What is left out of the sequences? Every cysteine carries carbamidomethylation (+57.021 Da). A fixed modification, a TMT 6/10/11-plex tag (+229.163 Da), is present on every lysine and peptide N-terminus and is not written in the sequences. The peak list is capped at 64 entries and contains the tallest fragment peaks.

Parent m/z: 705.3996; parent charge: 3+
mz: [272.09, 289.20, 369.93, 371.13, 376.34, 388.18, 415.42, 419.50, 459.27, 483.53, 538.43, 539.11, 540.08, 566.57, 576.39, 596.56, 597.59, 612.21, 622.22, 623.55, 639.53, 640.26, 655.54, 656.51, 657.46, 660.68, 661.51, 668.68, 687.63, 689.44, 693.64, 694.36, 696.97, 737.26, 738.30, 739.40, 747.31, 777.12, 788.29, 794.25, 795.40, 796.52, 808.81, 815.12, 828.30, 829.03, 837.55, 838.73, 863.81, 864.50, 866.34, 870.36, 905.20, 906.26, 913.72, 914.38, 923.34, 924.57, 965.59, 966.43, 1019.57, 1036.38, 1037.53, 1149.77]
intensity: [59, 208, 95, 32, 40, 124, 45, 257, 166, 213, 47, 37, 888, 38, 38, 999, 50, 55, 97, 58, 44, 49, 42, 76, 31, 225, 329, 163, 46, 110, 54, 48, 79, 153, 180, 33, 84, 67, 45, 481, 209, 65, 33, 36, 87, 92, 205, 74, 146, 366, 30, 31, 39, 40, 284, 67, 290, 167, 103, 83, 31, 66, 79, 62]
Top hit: ALPNLVQLLEGDYAVNR
Estimated probability: 99%
Modifications: only the fixed ones; Molecular formula: C92[13C]4H157N24[15N]O28; Monoisotopic mass: 2113.1734 Da; Error: +1.7 ppm; Matched intensity: 66%; Bonds covered: 11 of 16; Protein match: Serine/threonine-protein kinase sepA (PAPYR_5555, A0ABQ8UH66); Precursor neutral mass: 2113.177 Da; Residues whose order the peaks leave open: A1-L5, N16-R17
Ions assigned: 289.20: y2; 388.18: y3; 459.27: y4; 622.22: y5; 737.26: y6; 794.25: y7; 923.34: y8; 1036.38: y9; 639.53: y11²⁺; 738.30: b5; 837.55: b6; 419.50: b6²⁺; 965.59: b7; 540.08: b8²⁺; 596.56: b9²⁺; 660.68: b10²⁺; 747.31: b12²⁺; 828.30: b13²⁺; 863.81: b14²⁺; 913.72: b15²⁺; 272.09: y2-NH3; 483.53: b7²⁺ or a3; 739.40: b5 M+1; 795.40: y7 M+1; 838.73: b6 M+1

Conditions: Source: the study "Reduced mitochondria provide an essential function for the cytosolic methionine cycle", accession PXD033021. The analysed material came from Paratrimastix pyriformis. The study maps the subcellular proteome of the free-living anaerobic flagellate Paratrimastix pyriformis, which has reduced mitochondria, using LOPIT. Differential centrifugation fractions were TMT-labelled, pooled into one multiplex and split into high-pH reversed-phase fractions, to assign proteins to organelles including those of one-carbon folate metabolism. The protein sample was treated with trypsin for digestion. Spectra from Orbitrap Fusion, fragmentation method CID. Low-resolution MS/MS; allow 0.5 m/z on fragment masses.